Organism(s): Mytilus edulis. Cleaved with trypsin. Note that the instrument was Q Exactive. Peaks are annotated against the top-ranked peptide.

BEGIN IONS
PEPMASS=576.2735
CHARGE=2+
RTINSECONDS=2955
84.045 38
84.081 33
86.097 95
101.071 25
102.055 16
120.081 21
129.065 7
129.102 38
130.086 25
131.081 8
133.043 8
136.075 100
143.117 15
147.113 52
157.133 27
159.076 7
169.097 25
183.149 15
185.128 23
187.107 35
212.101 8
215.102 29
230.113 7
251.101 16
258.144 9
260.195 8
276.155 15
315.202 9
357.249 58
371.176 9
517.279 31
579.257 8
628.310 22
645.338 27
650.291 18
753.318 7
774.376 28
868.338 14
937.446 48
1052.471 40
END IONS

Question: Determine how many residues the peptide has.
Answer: It has 9 residues.

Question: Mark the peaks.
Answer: 147.113 = y(1)+; 260.195 = y(2)+; 357.249 = y(3)+; 517.279 = y(4)+; 645.338 = y(5)+; 774.376 = y(6)+; 937.446 = y(7)+; 1052.471 = y(8)+; 215.102 = b(2)+; 129.102 = y(1)-H2O+; 130.086 = y(1)-NH3+; 628.310 = y(5)-NH3+; 187.107 = a(2)+; 371.176 = internal C(cam)PI; 84.045 = E-H2O immonium; 84.081 = K-NH3 immonium; 86.097 = L/I immonium; 101.071 = Q immonium; 102.055 = E immonium; 133.043 = C(cam) immonium; 136.075 = Y immonium

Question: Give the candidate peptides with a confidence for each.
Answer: VDYEQC(cam)PIK, probability 0.99

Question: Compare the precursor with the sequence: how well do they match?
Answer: The expected m/z is 576.2737, making the error -0.4 ppm.

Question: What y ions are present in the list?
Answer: y1, y2, y3, y4, y5, y6, y7 and y8.

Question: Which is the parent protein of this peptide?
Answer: non-specific serine/threonine protein kinase (MEDL_32996, A0A8S3SMZ9), residues 324 to 332.